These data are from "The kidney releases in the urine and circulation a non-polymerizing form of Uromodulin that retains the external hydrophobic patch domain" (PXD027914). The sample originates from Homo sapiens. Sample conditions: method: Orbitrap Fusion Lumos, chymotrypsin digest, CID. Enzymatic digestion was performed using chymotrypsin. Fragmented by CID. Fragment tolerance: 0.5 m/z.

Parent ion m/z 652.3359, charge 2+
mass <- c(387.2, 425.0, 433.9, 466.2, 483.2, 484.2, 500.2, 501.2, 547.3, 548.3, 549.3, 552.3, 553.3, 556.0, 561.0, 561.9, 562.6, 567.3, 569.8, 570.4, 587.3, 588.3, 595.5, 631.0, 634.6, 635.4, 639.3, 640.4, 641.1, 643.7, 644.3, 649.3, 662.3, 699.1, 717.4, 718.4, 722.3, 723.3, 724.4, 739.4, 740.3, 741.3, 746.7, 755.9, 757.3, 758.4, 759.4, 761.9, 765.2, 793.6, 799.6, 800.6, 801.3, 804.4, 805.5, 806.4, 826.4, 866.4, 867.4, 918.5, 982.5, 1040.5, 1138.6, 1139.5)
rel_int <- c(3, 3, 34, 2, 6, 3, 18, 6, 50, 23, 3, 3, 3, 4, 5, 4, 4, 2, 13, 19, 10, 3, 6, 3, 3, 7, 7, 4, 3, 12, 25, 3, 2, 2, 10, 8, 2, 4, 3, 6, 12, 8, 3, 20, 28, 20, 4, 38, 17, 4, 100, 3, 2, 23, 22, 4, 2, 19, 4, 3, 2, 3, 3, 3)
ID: SNNALSGLPQGVF
Probability correct: 99%
Mods: none; Elemental formula: C57H90N16O19; Calculated monoisotopic mass: 1302.6568 Da; Precursor mass error: +0.3 ppm; Matched intensity: 35%; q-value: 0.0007; Protein match: Carboxypeptidase N subunit 2 (CPN2, P22792); Residues: 201-213; Order not fixed by the main ion series: S1-A4, P9-Q10, G11-V12
Peak identities: b4 387.2; b5-NH3 483.2; b5 500.2; b5 M+1 501.2; y5 547.3; y5 M+1 548.3; b6 587.3; b6 M+1 588.3; parent-H2O^2 643.7; b7 644.3; y7 717.4; b8-H2O 739.4; b8-NH3 740.3; b8 757.3; y8 804.4; b10 982.5; b12 1138.6